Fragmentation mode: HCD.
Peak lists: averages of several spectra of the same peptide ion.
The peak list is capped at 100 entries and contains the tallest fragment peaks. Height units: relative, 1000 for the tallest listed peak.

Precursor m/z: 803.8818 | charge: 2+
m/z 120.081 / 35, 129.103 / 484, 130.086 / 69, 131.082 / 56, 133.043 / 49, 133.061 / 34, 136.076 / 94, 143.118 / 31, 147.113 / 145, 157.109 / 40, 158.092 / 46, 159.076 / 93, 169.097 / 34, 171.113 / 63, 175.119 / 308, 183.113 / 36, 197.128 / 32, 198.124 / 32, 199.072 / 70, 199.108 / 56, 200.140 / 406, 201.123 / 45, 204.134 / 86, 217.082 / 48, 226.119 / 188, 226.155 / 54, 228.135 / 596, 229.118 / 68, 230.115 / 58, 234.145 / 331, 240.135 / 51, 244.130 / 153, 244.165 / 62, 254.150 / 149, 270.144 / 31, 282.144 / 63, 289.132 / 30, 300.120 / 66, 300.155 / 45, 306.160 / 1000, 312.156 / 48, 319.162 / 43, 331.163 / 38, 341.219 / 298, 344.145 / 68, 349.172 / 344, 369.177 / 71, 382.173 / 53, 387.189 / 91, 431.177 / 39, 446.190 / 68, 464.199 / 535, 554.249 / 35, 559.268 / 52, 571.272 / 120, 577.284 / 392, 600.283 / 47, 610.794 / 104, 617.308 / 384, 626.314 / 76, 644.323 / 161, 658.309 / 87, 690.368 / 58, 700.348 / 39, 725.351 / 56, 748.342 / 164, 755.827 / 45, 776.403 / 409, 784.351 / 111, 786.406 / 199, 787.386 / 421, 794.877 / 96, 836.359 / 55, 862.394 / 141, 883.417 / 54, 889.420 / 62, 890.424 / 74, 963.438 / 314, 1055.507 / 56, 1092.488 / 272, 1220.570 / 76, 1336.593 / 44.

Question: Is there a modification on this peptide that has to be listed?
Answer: Modifications to report: none.

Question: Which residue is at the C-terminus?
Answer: R = arginine.

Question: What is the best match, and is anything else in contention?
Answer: GTLDKETNMPVDMR
Estimated probability: 99%

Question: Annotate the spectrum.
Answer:
- a2, 131.08
- y1-H2O, 157.11
- y1-NH3, 158.09
- b2, 159.08
- y1, 175.12
- a3, 244.17
- b3-H2O, 254.15
- y2-NH3, 289.13
- y2, 306.16
- int. PVD, 312.16
- b4-H2O, 369.18
- b4, 387.19
- y5-NH3, 600.28
- y10^2, 610.79
- y5, 617.31
- b6-H2O, 626.31
- b6, 644.32
- y6, 748.34
- p-H2O^2, 794.88
- y7, 862.39
- y8, 963.44
- y9, 1092.49
- y10, 1220.57

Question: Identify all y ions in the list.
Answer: y1, y2, y5, y6, y7, y8, y9 and y10.